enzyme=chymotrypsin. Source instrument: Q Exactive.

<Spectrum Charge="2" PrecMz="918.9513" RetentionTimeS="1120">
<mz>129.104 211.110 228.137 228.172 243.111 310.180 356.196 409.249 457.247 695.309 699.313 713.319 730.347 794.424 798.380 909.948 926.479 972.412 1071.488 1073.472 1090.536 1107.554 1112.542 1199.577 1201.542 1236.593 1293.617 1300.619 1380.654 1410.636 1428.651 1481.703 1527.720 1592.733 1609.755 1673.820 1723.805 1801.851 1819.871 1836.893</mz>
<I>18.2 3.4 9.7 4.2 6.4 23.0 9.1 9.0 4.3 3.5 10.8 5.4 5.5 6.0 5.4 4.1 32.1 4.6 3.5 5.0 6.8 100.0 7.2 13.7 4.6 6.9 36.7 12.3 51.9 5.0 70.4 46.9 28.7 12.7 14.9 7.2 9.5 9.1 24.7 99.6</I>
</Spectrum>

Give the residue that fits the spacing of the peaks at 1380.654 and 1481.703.
gap=101.049; residue=threonine (T); residue mass=101.048

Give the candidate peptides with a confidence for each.
LNQTSGEPSERNDVKY
Match confidence: 0.99

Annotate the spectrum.
310.18: y2, 409.25: y3, 794.42: y6, 1107.55: y9, 1236.59: y10, 1293.62: y11, 1380.65: y12, 1481.70: y13, 1609.76: y14, 1723.81: y15, 228.14: b2, 356.20: b3, 457.25: b4, 730.35: b7, 1199.58: b11, 1428.65: b13, 1527.72: b14, 1090.54: y9-NH3, 1592.73: y14-NH3, 211.11: b2-NH3, 713.32: b7-NH3, 1410.64: b13-H2O, 909.95: p-H2O^2+, 1836.89: p, 228.17: internal VK, 243.11: internal NQ, 699.31: internal PSERND

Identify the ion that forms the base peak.
The ion observed at m/z 1107.554 is y9. It represents the last 9 residues (PSERNDVKY), charge 1+.

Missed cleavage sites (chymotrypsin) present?
1 (after L1).

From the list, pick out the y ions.
y2, y3, y6, y9, y10, y11, y12, y13, y14 and y15.